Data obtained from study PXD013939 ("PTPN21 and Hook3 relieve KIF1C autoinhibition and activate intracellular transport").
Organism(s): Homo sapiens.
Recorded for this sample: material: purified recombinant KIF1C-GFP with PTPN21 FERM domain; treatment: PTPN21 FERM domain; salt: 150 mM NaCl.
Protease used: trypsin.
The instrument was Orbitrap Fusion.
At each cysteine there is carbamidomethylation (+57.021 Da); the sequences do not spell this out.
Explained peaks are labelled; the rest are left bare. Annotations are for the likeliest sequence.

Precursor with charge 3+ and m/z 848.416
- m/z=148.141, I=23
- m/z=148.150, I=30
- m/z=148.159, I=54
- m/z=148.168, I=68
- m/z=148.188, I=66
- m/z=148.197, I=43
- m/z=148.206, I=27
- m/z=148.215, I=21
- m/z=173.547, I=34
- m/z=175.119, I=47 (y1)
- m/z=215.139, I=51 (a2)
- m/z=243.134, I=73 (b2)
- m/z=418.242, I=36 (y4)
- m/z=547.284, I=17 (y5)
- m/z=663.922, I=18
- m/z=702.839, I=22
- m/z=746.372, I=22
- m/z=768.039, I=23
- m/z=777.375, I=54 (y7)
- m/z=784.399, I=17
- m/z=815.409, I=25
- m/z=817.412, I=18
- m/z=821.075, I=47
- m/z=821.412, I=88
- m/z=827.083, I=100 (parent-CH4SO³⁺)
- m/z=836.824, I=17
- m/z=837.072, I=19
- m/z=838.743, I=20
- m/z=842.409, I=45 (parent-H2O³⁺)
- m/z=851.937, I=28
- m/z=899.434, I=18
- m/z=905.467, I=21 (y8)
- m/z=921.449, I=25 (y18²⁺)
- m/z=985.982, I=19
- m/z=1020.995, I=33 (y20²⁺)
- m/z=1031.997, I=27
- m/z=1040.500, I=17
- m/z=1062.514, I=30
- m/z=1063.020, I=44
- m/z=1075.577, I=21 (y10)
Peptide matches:
* ELLM(ox)AQGLSASALEGLKTEEGSVR with a calcium ion in place of two protons (+37.947 Da) (unlocalised): 0.40
Neutral mass: 2542.226 Da